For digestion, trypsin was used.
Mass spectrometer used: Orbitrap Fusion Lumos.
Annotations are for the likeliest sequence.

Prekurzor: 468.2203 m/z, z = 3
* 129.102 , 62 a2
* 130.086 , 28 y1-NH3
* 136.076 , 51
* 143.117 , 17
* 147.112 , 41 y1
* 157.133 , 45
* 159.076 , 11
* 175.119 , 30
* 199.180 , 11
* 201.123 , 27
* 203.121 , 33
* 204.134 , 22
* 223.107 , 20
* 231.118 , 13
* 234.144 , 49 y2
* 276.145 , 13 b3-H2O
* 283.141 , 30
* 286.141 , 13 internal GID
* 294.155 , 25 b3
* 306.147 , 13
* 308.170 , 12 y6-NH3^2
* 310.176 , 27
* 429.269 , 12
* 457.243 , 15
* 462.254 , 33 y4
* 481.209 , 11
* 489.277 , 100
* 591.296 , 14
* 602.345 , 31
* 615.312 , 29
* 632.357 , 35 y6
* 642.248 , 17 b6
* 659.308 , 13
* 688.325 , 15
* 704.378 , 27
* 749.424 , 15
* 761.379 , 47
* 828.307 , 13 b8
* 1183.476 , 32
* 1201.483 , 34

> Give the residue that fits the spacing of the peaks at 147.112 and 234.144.
It works out to 87.032, which fits serine (S) (residue mass 87.032).

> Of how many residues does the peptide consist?
Residues: 13.

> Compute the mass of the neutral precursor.
1401.639 Da; that is (m/z − 1.00728) times 3.

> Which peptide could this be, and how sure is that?
1. GVHMC(+57.02)GEGIDISK: near certain, 99%

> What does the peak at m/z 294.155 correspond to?
You are looking at b3 at m/z 294.155, which corresponds to the first 3 residues (GVH), charge 1+.

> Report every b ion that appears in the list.
b3, b6 and b8.

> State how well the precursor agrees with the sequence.
theoretical_mz=468.2200; error=+0.7 ppm.